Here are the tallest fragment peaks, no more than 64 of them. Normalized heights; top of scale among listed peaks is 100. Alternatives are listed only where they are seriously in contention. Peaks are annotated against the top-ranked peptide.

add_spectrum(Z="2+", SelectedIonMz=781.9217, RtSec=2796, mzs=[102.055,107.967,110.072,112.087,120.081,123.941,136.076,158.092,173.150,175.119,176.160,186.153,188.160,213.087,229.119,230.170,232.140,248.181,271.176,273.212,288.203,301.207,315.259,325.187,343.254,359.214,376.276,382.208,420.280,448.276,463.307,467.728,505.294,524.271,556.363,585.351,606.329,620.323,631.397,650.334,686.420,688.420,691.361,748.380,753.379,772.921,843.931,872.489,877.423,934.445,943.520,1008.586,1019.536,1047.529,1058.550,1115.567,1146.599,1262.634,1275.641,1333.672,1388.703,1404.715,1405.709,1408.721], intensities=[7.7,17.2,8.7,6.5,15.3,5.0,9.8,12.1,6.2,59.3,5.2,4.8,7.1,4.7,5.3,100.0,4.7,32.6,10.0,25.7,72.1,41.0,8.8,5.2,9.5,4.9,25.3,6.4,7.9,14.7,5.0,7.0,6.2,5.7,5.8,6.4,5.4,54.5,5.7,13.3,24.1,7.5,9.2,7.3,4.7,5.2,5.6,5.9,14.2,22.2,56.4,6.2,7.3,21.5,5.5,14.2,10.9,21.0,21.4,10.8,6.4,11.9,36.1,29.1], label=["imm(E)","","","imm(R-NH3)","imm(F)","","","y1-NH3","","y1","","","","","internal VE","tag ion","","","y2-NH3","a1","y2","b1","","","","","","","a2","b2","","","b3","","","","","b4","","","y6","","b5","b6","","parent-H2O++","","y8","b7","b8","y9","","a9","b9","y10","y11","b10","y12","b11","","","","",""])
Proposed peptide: [TMT6plex]-AFGDAGEGLVELR (prob. 99%)
Modified residues: a TMT 6/10/11-plex tag on the N-terminus | Elemental formula: C66[13C]4H112N17[15N]O22 | Calculated monoisotopic mass: 1561.8303 Da | Explained intensity: 67% | Bonds covered: 12 of 12 | Protein match: Prohibitin (I1E3K0) | Measured neutral mass: 1561.829 Da

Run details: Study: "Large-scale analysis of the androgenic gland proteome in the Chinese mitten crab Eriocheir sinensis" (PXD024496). Organism of origin: Eriocheir sinensis. Androgenic glands ground in liquid nitrogen, sonicated in lysis buffer, proteins digested; peptides likely fractionated and analysed by LC-MS/MS on a Q Exactive HF. Sample conditions: material: androgenic gland. The sample was digested using trypsin. Setup: Q Exactive HF, HCD.